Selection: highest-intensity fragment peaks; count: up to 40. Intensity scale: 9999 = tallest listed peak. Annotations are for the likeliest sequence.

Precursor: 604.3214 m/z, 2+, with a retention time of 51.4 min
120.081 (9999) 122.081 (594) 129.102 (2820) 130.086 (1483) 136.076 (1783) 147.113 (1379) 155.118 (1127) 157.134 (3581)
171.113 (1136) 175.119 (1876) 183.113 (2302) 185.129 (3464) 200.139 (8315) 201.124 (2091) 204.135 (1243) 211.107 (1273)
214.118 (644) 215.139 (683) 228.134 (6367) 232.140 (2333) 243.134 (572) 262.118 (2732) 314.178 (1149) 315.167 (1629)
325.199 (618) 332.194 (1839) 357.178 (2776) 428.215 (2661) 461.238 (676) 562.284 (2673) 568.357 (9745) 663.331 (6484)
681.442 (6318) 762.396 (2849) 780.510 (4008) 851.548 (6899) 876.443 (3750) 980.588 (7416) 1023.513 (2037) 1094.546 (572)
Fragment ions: 147.11 (y1 +K) | 204.14 (y2 +G) | 461.24 (y4 +EQ) | 562.28 (y5 +T) | 663.33 (y6 +T) | 762.40 (y7 +V) | 1023.51 (y9 +FN) | 1094.55 (y10 +A) | 185.13 (b2 +LA) | 332.19 (b3 +F) | 876.44 (b8) | 129.10 (y1-H2O) | 130.09 (y1-NH3) | 315.17 (y3-NH3) | 157.13 (a2) | 120.08 (immonium F)
First choice: LAFNVTTEQGK 0.99
Modifications: none; Chemical formula: C53H86N14O18; Error: +3.1 ppm; Explained intensity: 38%; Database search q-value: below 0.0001; Source protein: methylmalonate-semialdehyde dehydrogenase (CoA acylating) (A0A3Q7FBR1); Taxon: Solanum lycopersicum; Observed mass: 1206.628 Da; Order not shown by the fragments: none

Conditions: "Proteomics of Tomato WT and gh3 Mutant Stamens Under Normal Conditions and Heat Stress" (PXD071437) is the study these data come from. Species sampled: Solanum lycopersicum. Conditions of this sample: strain: Micro-Tom; material: stamens from 10 mm floral buds. The proteins had been digested by trypsin. Which instrument? Q Exactive.